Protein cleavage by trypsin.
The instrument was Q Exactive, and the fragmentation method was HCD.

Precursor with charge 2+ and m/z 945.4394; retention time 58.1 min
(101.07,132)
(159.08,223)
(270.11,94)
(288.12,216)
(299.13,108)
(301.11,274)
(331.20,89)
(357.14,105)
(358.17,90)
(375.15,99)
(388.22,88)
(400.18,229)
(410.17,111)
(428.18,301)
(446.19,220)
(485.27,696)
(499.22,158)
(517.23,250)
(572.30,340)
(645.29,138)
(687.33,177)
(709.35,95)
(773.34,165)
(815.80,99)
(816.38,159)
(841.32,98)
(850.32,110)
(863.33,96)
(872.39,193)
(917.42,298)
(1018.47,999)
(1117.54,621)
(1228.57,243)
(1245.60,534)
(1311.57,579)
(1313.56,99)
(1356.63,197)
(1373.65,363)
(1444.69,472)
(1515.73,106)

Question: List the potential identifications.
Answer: SAESAAQQVTTEDSPGPSK
Assignment confidence: secure

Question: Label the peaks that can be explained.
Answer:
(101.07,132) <Imm-Q>
(159.08,223) <b2>
(270.11,94) <b3-H2O>
(288.12,216) <b3>
(299.13,108) <unknown>
(301.11,274) <unknown>
(331.20,89) <y3>
(357.14,105) <b4-H2O>
(358.17,90) <unknown>
(375.15,99) <b4>
(388.22,88) <y4>
(400.18,229) <unknown>
(410.17,111) <unknown>
(428.18,301) <b5-H2O>
(446.19,220) <b5>
(485.27,696) <y5>
(499.22,158) <b6-H2O>
(517.23,250) <b6>
(572.30,340) <y6>
(645.29,138) <b7>
(687.33,177) <y7>
(709.35,95) <unknown>
(773.34,165) <b8>
(815.80,99) <unknown>
(816.38,159) <y8>
(841.32,98) <unknown>
(850.32,110) <unknown>
(863.33,96) <unknown>
(872.39,193) <unknown>
(917.42,298) <y9>
(1018.47,999) <y10>
(1117.54,621) <y11>
(1228.57,243) <y12-NH3>
(1245.60,534) <y12>
(1311.57,579) <unknown>
(1313.56,99) <unknown>
(1356.63,197) <y13-NH3>
(1373.65,363) <y13>
(1444.69,472) <y14>
(1515.73,106) <y15>